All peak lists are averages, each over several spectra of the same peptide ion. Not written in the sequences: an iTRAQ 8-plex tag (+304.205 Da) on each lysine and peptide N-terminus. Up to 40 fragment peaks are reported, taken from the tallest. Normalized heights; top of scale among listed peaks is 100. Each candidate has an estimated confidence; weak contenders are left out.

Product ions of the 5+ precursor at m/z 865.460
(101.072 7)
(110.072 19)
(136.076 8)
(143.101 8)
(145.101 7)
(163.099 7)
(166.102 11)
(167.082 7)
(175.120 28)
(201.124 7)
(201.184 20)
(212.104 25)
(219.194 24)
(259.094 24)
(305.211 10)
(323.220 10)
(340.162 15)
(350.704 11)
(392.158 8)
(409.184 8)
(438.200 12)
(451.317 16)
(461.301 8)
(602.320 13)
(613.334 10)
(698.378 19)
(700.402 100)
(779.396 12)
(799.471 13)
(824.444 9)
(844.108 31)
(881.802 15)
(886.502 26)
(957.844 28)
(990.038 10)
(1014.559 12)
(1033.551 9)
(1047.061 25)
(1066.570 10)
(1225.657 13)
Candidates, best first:
#1 GVSFEIEHVEKDNPPQDLIDLNPNQSVPTLVDR	highly likely, 90%
Mods: only the fixed ones | Elemental formula: C176[13C]14H304N50[15N]2O62 | Theoretical neutral mass: 4322.2644 Da | Matched intensity: 73% | Protein: Stringent starvation protein A (sspA, P0ACA3) | Order taken from the database: G1-V2, S3-E5, I6-E7, V9-D12, P14-D17, I19-D20, L21-N22, P23-N24, P28-D32
Annotation: 101.07 (imm Q) | 110.07 (imm H) | 175.12 (y1+) | 212.10 (int NP) | 305.21 (whole tag) | 340.16 (int PNQ) | 350.70 (y6++) | 438.20 (int PPQD) | 461.30 (b2+) | 602.32 (b8++) | 613.33 (y11++) | 698.38 (b13+++) | 700.40 (y6+) | 799.47 (y7+) | 824.44 (b5+) | 844.11 (b17+++) | 881.80 (b18+++) | 886.50 (y8+) | 957.84 (b20+++) | 990.04 (b12++) | 1014.56 (y9+) | 1033.55 (b22+++) | 1047.06 (b13++) | 1066.57 (b7+) | 1225.66 (y11+)

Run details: Species: Escherichia coli. Fragmentation | HCD.